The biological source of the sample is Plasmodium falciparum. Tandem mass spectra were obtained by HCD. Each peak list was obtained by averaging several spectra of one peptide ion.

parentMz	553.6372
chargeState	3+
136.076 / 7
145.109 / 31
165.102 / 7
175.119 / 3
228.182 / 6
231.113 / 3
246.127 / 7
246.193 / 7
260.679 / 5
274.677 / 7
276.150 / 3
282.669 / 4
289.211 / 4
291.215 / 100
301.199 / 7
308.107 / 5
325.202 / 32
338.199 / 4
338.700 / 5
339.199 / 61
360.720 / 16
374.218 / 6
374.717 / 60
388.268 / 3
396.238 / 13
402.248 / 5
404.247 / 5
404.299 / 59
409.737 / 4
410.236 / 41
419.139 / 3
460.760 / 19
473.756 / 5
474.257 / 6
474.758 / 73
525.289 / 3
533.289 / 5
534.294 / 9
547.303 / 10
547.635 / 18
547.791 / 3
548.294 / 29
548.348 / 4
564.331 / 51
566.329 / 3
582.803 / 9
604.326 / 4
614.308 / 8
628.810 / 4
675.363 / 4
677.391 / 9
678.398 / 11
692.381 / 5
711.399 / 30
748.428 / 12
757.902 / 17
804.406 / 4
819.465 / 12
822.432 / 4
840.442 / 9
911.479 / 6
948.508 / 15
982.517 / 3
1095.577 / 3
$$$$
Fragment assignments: [(291.215, "y1"), (404.299, "y2"), (564.331, "y3"), (282.669, "y3++"), (711.399, "y4"), (840.442, "y5"), (911.479, "y6"), (982.517, "y7"), (692.381, "y9++"), (276.150, "b1"), (548.348, "b2"), (274.677, "b2++"), (677.391, "b3"), (339.199, "b3++"), (748.428, "b4"), (374.717, "b4++"), (819.465, "b5"), (410.236, "b5++"), (948.508, "b6"), (474.758, "b6++"), (1095.577, "b7"), (548.294, "b7++"), (547.303, "y3-NH3"), (822.432, "y5-H2O"), (547.635, "prec-H2O+++"), (308.107, "internal-FC(cam)"), (402.248, "internal-K(itraq4)E"), (145.109, "intact tag")]
Best hit: (itraq4)-MK(itraq4)EAAEFC(cam)IK(itraq4) [99%]
PTMs: an iTRAQ 4-plex tag on the N-terminus, an iTRAQ 4-plex tag on K2, carbamidomethylation on C8 and an iTRAQ 4-plex tag on K10 | Elemental formula: C65[13C]9H123N16[15N]3O19S2 | Cleavages seen: 9 of 9 | Protein's organism: Plasmodium falciparum | Residues whose order the peaks leave open: none